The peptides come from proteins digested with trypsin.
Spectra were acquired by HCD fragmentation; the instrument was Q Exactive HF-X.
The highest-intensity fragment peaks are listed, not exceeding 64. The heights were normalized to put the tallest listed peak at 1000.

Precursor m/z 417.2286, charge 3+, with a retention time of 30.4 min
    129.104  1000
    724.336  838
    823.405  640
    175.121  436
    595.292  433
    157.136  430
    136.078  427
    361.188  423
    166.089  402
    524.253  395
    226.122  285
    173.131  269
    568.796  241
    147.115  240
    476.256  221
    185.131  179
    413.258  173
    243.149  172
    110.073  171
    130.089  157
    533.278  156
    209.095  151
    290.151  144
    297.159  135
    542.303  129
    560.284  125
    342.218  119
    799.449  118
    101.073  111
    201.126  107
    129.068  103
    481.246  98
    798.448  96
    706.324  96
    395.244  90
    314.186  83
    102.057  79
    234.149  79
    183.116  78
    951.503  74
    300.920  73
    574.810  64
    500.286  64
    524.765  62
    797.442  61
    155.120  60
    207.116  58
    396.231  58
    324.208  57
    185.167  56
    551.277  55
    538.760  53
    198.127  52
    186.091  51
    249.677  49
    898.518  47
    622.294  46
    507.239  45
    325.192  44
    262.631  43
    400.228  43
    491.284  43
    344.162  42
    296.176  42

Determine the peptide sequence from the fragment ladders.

Precursor record: m/z 417.2286 | charge 3+ | neutral mass 1248.664 Da.

Starting from water plus a proton (19.018), the y series reads from the C-terminus:
y1 175.121: +156.103 = R
y2 290.151: +115.030 = D
y3 361.188: +71.037 = A
y4 524.253: +163.065 = Y
y5 595.292: +71.039 = A
y6 724.336: +129.044 = E
y7 823.405: +99.069 = V
y8 951.503: +128.098 = K
Subtract the last y ion from the whole peptide (MH+): 298.17 = an unresolved gap

Partial sequence: [298.17 Da]KVEAYADR.

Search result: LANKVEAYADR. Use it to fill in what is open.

LAN weighs 298.164, for the gap of 298.17.
Calculated mass 1248.646 Da; observed 1248.664 Da.

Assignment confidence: 99%
Peak assignments: 175.121 = y(1)+ | 290.151 = y(2)+ | 361.188 = y(3)+ | 524.253 = y(4)+ | 262.631 = y(4)++ | 595.292 = y(5)+ | 724.336 = y(6)+ | 823.405 = y(7)+ | 951.503 = y(8)+ | 476.256 = y(8)++ | 533.278 = y(9)++ | 568.796 = y(10)++ | 185.131 = b(2)+ | 344.162 = y(3)-NH3+ | 706.324 = y(6)-H2O+ | 524.765 = y(9)-NH3++ | 560.284 = y(10)-NH3++ | 157.136 = a(2)+ | 186.091 = internal AN | 243.149 = internal NK | 314.186 = internal ANK | 342.218 = internal NKV | 413.258 = internal ANKV | 102.057 = imm(E) | 136.078 = imm(Y)